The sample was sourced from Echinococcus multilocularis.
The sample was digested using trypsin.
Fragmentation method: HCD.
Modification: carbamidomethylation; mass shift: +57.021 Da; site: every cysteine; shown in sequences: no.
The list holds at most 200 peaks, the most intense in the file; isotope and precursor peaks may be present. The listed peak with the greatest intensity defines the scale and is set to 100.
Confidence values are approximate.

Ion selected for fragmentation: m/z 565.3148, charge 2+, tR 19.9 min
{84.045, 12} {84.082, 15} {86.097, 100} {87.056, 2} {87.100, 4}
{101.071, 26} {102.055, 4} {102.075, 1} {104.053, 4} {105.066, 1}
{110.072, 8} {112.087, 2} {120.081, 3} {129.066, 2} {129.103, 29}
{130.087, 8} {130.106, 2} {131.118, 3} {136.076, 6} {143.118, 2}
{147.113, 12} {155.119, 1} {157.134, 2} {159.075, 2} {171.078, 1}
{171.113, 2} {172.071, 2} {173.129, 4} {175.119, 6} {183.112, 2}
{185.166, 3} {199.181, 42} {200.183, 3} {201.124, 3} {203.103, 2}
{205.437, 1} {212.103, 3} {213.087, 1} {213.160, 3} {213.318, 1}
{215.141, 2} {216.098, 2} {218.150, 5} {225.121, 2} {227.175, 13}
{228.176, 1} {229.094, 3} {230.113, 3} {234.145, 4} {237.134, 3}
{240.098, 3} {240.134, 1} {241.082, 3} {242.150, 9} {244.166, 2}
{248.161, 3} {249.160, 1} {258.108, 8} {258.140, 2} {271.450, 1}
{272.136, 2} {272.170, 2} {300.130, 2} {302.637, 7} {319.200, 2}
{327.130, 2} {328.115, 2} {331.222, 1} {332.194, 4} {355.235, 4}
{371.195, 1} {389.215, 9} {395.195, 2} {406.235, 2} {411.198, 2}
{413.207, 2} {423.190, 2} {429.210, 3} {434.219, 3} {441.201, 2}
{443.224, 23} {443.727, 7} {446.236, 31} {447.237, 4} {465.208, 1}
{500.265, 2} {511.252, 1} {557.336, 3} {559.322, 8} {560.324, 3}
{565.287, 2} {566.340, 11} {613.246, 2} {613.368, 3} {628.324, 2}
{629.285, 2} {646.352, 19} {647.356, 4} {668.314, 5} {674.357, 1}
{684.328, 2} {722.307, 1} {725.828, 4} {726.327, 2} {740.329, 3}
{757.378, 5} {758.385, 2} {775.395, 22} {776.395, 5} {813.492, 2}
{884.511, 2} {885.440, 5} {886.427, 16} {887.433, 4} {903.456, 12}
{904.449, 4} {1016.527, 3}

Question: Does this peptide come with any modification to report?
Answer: No modification to report.

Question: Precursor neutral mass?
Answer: 1128.615 Da = 2 × (m/z − 1.00728).

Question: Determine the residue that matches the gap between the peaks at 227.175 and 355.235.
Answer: They sit 128.060 apart, and that matches glutamine (Q) (residue mass 128.059).

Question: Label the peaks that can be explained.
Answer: 147.113 [y1] | 218.150 [y2] | 332.194 [y3] | 389.215 [y4] | 446.236 [y5] | 559.322 [y6] | 646.352 [y7] | 775.395 [y8] | 903.456 [y9] | 227.175 [b2] | 355.235 [b3] | 129.103 [y1-H2O] | 130.087 [y1-NH3] | 201.124 [y2-NH3] | 429.210 [y5-NH3] | 757.378 [y8-H2O] | 885.440 [y9-H2O] | 886.427 [y9-NH3] | 443.224 [y9-H2O++] | 199.181 [a2] | 143.118 [internal-LG-CO] | 171.113 [internal-LG] | 172.071 [internal-GN] | 229.094 [internal-GGN] | 230.113 [internal-QE-CO] | 240.098 [internal-QE-H2O] | 242.150 [internal-LQ] | 258.108 [internal-QE] | 300.130 [internal-GGNA] | 371.195 [internal-LQE] | 84.045 [E-H2O immonium] | 84.082 [K-NH3 immonium] | 86.097 [L/I immonium] | 87.056 [N immonium] | 101.071 [Q immonium] | 102.055 [E immonium] | 87.100 [L/I immonium M+1] | 102.075 [Q immonium M+1] | 130.106 [y1-H2O M+1] | 200.183 [a2 M+1] | 443.727 [y9-H2O++ M+1] | 447.237 [y5 M+1] | 560.324 [y6 M+1] | 647.356 [y7 M+1] | 758.385 [y8-H2O M+1] | 776.395 [y8 M+1] | 887.433 [y9-NH3 M+1]

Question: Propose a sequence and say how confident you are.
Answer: {"ILQESLGGNAK": "near certain, 99%"}

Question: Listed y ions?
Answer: y1, y2, y3, y4, y5, y6, y7, y8 and y9.